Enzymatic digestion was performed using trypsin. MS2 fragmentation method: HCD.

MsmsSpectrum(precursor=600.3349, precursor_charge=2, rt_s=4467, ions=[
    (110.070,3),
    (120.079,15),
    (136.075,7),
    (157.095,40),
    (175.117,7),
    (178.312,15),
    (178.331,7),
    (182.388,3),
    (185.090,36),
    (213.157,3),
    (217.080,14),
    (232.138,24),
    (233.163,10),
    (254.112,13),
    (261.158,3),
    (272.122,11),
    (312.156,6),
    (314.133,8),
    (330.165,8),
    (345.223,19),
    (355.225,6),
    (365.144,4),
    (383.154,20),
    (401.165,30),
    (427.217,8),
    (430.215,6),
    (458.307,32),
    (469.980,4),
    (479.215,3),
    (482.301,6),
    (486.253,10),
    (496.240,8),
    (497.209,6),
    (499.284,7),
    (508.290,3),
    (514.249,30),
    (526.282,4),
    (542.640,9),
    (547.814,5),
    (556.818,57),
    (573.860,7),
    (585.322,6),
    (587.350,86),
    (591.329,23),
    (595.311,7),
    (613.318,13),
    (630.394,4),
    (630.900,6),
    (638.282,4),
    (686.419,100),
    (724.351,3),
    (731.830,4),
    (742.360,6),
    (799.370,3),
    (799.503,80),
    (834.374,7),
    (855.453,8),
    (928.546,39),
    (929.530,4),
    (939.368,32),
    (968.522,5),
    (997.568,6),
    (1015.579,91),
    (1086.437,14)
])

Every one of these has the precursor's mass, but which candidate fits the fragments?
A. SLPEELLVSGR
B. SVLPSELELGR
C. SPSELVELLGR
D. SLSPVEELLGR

Answer: C
Series b and y, matched ions: 5 for A, 8 for B, 19 for C and 10 for D.

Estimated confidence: near certain, 99%
Fragment annotation:
a2	157.095
y1	175.117
b2	185.090
int. LV	213.157
int. SE	217.080
y2	232.138
b3-H2O	254.112
b3	272.122
int. SEL-H2O	312.156
int. PSE	314.133
int. SEL	330.165
y3	345.223
b4-H2O	383.154
b4	401.165
int. PSEL	427.217
y4	458.307
a5	486.253
b5-H2O	496.240
y9-H2O 2+	499.284
y9 2+	508.290
b5	514.249
int. PSELV	526.282
y10-H2O 2+	547.814
y10 2+	556.818
a6	585.322
y5	587.350
precursor-H2O 2+	591.329
b6-H2O	595.311
b6	613.318
y6	686.419
b7-H2O	724.351
b7	742.360
y7	799.503
b8	855.453
y8	928.546
b9	968.522
y9-H2O	997.568
y9	1015.579